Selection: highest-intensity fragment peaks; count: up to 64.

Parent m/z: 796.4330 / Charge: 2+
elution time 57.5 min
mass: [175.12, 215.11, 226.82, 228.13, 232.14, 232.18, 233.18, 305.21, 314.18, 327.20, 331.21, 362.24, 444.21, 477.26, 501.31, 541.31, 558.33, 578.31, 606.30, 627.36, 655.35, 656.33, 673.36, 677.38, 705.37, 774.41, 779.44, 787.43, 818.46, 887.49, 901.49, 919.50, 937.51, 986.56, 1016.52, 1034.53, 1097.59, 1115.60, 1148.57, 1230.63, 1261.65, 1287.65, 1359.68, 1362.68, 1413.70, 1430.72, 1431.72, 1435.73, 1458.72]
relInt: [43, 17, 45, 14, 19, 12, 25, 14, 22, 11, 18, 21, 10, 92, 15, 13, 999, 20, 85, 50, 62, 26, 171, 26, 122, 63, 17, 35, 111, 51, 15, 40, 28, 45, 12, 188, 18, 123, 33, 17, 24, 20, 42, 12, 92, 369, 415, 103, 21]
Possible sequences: {"[TMTpro]-GDEVLTN[Deamidated]GGLVGR": "confident, 99%"}
Mods: a TMTpro tag on the N-terminus and deamidation on N7 | Monoisotopic mass: 1590.8538 Da | Mass error: -1.5 ppm | Intensity explained: 66% | Cleavages seen: 12 of 12 | Residues whose order the peaks leave open: none
Labelled peaks:
* 175.12 = y1
* 215.11 = y2-NH3
* 228.13 = int GGL
* 232.14 = y2
* 305.21 = intact tag
* 314.18 = y3-NH3
* 327.20 = int GGLV
* 331.21 = y3
* 362.24 = b1
* 477.26 = b2
* 501.31 = y5
* 541.31 = y6-NH3
* 558.33 = y6
* 578.31 = a3
* 606.30 = b3
* 656.33 = y7-NH3
* 673.36 = y7
* 677.38 = a4
* 705.37 = b4
* 774.41 = y8
* 787.43 = parent-H2O 2+
* 818.46 = b5
* 887.49 = y9
* 901.49 = b6-H2O
* 919.50 = b6
* 986.56 = y10
* 1016.52 = b7-H2O
* 1034.53 = b7
* 1097.59 = y11-H2O
* 1115.60 = y11
* 1148.57 = b9
* 1230.63 = y12
* 1261.65 = b10

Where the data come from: Digestion protease: trypsin. Spectra from Orbitrap Fusion Lumos.